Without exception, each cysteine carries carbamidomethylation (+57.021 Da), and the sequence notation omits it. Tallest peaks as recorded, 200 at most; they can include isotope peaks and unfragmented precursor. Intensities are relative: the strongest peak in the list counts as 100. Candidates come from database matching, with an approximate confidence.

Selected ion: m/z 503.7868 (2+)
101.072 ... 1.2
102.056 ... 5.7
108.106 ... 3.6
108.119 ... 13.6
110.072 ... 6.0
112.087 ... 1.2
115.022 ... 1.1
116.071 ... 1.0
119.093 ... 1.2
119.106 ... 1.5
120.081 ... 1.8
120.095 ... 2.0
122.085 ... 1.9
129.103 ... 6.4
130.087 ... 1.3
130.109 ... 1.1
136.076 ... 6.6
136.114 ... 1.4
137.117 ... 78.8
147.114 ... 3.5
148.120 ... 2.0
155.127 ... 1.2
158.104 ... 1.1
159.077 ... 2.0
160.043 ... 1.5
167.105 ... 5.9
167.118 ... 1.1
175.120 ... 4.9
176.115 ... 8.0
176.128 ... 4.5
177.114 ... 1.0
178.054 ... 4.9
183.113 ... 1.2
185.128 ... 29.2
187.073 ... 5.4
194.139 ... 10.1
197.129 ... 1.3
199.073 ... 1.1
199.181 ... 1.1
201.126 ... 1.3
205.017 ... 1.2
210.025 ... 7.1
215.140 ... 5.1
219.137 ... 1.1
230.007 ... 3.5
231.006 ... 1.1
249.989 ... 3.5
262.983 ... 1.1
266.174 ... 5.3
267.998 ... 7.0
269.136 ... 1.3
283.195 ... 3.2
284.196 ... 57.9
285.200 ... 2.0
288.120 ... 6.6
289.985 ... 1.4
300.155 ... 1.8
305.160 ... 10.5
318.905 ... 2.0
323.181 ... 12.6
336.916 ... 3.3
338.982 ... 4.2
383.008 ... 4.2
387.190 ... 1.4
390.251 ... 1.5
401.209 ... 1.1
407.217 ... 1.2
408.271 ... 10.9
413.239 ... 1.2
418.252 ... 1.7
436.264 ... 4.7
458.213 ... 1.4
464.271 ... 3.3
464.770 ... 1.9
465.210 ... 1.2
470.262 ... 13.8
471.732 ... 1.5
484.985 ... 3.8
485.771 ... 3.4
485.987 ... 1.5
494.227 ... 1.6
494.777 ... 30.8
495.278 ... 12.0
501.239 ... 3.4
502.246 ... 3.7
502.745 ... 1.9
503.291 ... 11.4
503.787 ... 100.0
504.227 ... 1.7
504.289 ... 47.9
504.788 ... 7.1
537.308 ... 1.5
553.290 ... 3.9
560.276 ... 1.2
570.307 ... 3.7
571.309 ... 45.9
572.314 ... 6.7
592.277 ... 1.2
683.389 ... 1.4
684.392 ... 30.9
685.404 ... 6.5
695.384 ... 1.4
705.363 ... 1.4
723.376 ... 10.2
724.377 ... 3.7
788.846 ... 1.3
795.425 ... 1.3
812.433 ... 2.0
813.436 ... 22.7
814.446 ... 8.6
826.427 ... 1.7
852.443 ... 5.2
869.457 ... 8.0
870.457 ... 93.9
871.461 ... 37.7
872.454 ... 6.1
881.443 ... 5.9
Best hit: K(+8)GEITGEVR(+10) (about even); alternatively K(+8)GELTGEVR(+10) (about even)
The I/L forms fit the peaks equally well.
Measured neutral mass: 1005.559 Da
Ions assigned under the best match:
- p^2, 503.787
- y8, 870.457
- y2, 284.196
- p^2 isotope, 504.289
- y5, 571.309
- y8 isotope, 871.461
- y6, 684.392
- p-H2O^2, 494.777
- y1, 185.128
- y7, 813.436
- y4, 470.262
- b3, 323.181
- p-H2O^2 isotope, 495.278
- a4, 408.271
- b7, 723.376
- b2, 194.139
- y7 isotope, 814.446
- p^2 2nd isotope, 504.788
- y5 isotope, 572.314
- int TGE, 288.120
- imm E, 102.056
- int GE, 187.073
- y8-H2O, 852.443
- int IT, 215.140
- b4, 436.264
- b2-H2O, 176.128
- b7 isotope, 724.377
- int TG, 159.077
- y2 isotope, 285.200
- int GEI, 300.155
- b4-H2O, 418.252
- b5, 537.308
- a7, 695.384
- int TGEV, 387.190
- b7-H2O, 705.363
- y7-H2O, 795.425
- int IT-H2O, 197.129
- y3, 413.239
- y1-H2O, 167.118
- b2-NH3, 177.114

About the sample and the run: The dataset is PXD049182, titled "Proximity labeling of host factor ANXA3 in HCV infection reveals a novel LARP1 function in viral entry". The sample: organism: Homo sapiens; hepatitis C virus; strain: Huh7.5; material: cell lysate streptavidin pull-down; extract: biotinylated proteins, streptavidin enrichment, in-gel trypsin digest. Protease for the digest: trypsin. Instrument: Q Exactive; fragmentation: HCD.